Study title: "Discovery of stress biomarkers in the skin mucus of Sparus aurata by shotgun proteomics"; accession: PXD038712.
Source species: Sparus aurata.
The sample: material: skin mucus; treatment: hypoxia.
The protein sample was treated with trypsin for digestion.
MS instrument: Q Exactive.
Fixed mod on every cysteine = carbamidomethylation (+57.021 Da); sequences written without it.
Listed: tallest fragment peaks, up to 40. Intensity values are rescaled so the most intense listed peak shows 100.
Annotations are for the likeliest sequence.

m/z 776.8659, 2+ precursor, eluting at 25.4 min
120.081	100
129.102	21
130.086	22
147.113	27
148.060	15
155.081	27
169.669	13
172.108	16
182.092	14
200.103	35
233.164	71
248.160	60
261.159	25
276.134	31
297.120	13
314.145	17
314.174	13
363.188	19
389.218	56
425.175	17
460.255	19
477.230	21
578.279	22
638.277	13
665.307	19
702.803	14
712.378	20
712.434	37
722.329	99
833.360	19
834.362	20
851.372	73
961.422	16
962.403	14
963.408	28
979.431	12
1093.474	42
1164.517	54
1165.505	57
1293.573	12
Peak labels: 147.11 = y1 +K, 248.16 = y2 +T, 363.19 = y3 +D, 477.23 = y4 +N, 578.28 = y5 +T, 665.31 = y6 +S, 722.33 = y7 +G, 851.37 = y8 +E, 979.43 = y9 +Q, 1093.47 = y10 +N, 1164.52 = y11 +A, 261.16 = b2 +LF, 389.22 = b3 +Q, 460.26 = b4 +A, 129.10 = y1-H2O, 130.09 = y1-NH3, 833.36 = y8-H2O, 961.42 = y9-H2O, 962.40 = y9-NH3, 638.28 = y12-NH3++, 233.16 = a2, 172.11 = internal QA-CO, 200.10 = internal QA, 276.13 = internal FQ, 314.15 = internal QAN, 120.08 = Imm-F, 834.36 = y8-H2O isotope
Match: LFQANQEGSTNDTK, 99%
Molecular formula: C64H101N19O26
Calculated mass: 1551.7165 Da
Precursor error: +0.5 ppm
Backbone bonds with an ion: 12 of 13
Neutral mass: 1551.717 Da